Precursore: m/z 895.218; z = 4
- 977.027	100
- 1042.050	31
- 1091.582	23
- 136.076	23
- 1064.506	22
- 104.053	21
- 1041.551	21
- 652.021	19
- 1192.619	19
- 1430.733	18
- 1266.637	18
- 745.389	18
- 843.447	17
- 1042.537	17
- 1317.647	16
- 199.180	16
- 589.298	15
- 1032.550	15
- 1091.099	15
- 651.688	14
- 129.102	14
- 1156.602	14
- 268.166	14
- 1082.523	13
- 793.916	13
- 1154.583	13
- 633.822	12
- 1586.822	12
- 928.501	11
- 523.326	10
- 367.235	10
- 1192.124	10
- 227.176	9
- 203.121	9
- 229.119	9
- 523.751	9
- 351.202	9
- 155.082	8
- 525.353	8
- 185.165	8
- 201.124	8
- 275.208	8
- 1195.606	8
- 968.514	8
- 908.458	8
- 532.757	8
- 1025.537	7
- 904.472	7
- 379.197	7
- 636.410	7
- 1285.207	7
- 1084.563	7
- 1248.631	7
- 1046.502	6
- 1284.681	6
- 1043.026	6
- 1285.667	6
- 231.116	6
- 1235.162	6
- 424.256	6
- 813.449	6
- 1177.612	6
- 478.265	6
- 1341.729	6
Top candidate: LLGEGGFAYSSLAMVEPGIVGVLYEENQEHIKK
Match probability: 99%
Elemental formula: C162H253N39O50S; Calculated mass: 3576.8174 Da; Bond coverage: 17 of 32; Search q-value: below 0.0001; From protein: exo-alpha-sialidase (Amuc_0625, B2UPI5); Organism: Akkermansia muciniphila; Neutral mass: 3576.843 Da
Identified fragments:
mz,ion
104.053,imm M
129.102,y1-H2O
136.076,imm Y
155.082,int PG
199.180,a2
201.124,int SL
203.121,int MV-CO
227.176,b2
229.119,int VE
231.116,int MV
268.166,int PGI
275.208,y2
367.235,int PGIV
424.256,int PGIVG
523.326,int PGIVGV
525.353,y4
651.688,y17+++
652.021,y17+++ 13C
745.389,b8
793.916,y13++
843.447,y14++
908.458,b9
928.501,y16++
968.514,y17-NH3++
977.027,y17++
1025.537,y8
1032.550,y18-H2O++
1041.551,y18++
1042.050,y18++ 13C
1064.506,b11-H2O
1082.523,b11
1154.583,y9
1156.602,y20++
1192.124,y21++
1192.619,y21++ 13C
1195.606,b12
1248.631,b13-H2O
1266.637,b13
1317.647,y10
1430.733,y11
1586.822,y13

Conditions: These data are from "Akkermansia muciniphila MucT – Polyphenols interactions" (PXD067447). The biological source of the sample is Akkermansia muciniphila ATCC BAA-835. The sample: strain: MucT (ATCC BAA-835); material: cells; medium: basal medium; treatment: vehicle control; time: 12 h. Peptides were generated by digestion with trypsin. The mass spectrometer used was Orbitrap Exploris 480, with HCD as the fragmentation method.